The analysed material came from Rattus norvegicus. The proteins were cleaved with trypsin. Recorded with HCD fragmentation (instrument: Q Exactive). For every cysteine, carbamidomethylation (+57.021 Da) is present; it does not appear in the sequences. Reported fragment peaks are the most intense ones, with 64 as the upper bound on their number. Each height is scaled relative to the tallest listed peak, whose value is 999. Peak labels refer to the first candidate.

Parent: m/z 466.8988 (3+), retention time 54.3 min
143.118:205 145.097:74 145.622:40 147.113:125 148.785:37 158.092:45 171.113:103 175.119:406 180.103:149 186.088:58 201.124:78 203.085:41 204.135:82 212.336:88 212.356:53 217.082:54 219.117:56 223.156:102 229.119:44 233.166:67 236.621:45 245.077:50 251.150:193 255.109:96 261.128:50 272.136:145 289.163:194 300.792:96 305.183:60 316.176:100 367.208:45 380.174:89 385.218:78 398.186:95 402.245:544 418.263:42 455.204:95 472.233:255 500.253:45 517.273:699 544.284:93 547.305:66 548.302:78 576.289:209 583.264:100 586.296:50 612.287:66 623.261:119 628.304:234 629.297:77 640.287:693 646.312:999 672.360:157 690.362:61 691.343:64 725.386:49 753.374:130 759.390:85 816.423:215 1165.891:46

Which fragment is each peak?
143.118 internal GL-CO | 158.092 y1-NH3 | 171.113 internal GL | 175.119 y1 | 186.088 internal GQ | 201.124 internal DL-CO | 217.082 internal ED-CO | 223.156 a2 | 229.119 internal DL | 245.077 internal ED | 251.150 b2 | 261.128 internal LM(+15.99) | 272.136 y2-NH3 | 289.163 y2 | 380.174 b3-H2O | 385.218 y3-NH3 | 398.186 b3 | 402.245 y3 | 455.204 b4 | 500.253 y4-NH3 | 517.273 y4 | 576.289 b6-CH4SO | 583.264 b5 | 623.261 b6-NH3 | 628.304 y5-H2O | 629.297 y5-NH3 | 640.287 b6 | 646.312 y5 | 753.374 b7 | 759.390 y6 | 816.423 y7

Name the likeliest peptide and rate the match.
HLM(+15.99)GQGLEDLNR [almost certain, 99%]

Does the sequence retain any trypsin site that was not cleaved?
No missed cleavages.